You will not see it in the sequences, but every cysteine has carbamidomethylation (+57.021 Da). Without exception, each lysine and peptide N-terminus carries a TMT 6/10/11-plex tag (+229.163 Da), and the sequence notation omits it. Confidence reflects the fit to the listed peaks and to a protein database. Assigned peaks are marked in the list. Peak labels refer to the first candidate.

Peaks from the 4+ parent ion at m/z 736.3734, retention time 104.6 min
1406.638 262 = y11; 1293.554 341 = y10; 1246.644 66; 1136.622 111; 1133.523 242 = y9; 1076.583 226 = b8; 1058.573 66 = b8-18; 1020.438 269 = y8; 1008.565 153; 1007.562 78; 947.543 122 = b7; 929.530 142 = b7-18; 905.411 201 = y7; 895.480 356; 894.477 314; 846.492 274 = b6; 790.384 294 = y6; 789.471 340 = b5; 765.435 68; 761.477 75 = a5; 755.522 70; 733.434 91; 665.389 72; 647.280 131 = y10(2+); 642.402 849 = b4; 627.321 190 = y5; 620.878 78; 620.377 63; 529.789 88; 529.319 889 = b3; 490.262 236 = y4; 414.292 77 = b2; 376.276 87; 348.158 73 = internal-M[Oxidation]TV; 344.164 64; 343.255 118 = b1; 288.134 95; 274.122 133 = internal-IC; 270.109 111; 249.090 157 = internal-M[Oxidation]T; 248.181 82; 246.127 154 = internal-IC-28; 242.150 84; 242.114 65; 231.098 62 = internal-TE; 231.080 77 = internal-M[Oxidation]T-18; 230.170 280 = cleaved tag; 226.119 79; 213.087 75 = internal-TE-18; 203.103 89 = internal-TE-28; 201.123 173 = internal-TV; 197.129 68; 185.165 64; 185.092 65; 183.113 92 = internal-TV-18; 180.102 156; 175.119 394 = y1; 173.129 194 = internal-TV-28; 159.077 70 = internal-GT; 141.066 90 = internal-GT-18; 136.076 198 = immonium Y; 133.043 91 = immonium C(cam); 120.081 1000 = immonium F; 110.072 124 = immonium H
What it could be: {"LADLFGTELM[Oxidation]TVICLDDYHSLDR": "99%"}
Mods: oxidation on M10 | Calculated monoisotopic mass: 2941.4404 Da | Explained intensity: 77% | Measured neutral mass: 2941.464 Da | Order not shown by the fragments: L9-V12, S20-D22

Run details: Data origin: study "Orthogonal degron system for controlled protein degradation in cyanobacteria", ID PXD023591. Sampled organism(s): Synechococcus elongatus PCC 7942 = FACHB-805. The study installs and optimizes an orthogonal degron system for inducible, controlled protein degradation in the cyanobacterium Synechococcus elongatus PCC 7942. Proteome-wide effects were assessed by TMT-labelled quantitative proteomics comparing uninduced cultures with cultures induced for 2 h and 4 h, three replicates each, all multiplexed in one run. Conditions of this sample: strain: PCC 7942; method: TMT labelling, nanoLC-MS/MS Q Exactive HF-X, HCD DDA; mixed conditions: uninduced, 2 h induced, 4 h induced degron system (3 replicates each). The proteins underwent trypsin digestion.